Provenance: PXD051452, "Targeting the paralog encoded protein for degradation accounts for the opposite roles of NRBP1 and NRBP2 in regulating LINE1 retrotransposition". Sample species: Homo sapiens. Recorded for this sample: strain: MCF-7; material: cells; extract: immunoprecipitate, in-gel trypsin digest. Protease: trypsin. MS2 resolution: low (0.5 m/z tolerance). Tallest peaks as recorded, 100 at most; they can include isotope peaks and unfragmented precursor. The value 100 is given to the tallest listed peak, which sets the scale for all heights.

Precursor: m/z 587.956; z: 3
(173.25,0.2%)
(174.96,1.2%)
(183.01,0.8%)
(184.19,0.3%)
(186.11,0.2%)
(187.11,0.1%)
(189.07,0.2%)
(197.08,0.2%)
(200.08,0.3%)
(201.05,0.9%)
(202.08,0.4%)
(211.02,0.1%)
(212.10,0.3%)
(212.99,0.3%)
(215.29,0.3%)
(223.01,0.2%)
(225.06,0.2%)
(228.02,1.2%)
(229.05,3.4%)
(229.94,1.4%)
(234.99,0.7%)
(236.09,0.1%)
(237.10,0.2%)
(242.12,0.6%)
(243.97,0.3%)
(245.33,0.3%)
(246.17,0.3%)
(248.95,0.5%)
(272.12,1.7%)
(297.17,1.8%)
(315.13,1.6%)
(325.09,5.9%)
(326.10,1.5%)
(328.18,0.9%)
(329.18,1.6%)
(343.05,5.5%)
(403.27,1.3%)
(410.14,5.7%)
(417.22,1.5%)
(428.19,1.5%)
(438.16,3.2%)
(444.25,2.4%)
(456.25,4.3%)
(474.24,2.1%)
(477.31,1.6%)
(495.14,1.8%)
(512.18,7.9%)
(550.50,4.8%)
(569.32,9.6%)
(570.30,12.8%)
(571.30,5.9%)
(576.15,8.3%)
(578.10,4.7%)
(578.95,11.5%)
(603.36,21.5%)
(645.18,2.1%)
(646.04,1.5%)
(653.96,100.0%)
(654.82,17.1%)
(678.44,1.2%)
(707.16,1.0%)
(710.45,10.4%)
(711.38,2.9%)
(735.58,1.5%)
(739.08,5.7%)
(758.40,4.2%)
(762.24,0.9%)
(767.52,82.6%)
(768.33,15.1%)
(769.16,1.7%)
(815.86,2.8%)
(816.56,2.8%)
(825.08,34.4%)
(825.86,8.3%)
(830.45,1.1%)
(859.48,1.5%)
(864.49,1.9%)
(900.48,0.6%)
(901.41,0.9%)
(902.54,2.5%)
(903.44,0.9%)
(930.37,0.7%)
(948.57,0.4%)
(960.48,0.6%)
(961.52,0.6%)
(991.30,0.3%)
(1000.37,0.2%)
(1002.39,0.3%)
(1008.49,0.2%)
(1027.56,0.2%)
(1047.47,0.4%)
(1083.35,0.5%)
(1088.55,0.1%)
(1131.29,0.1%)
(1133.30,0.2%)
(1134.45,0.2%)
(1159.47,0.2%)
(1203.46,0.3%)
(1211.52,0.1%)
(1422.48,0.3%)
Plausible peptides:
1. IDGGITGNM(+15.99)RQEAIDR: 99%
PTMs: oxidation on M9
Chemical formula: C70H120N24O27S
Matched intensity: 64%
Bonds covered: 7 of 15
Source protein: Chromodomain-helicase-DNA-binding protein 4 (CHD4, Q14839)
Protein positions: 1096-1111
Protein's organism: Homo sapiens
Measured neutral mass: 1760.846 Da
Order taken from the database: T6-M9, R10-E12, A13-R16
Identified fragments:
* 474.24 = y4
* 444.25 = y7^2+
* 653.96 = y11^2+
* 710.45 = y12^2+
* 739.08 = y13^2+
* 767.52 = y14^2+
* 512.18 = y14^3+
* 825.08 = y15^2+
* 550.50 = y15^3+
* 229.05 = b2
* 343.05 = b4
* 758.40 = y14-H2O^2+
* 815.86 = y15-H2O^2+
* 325.09 = b4-H2O
* 603.36 = y5 or y10^2+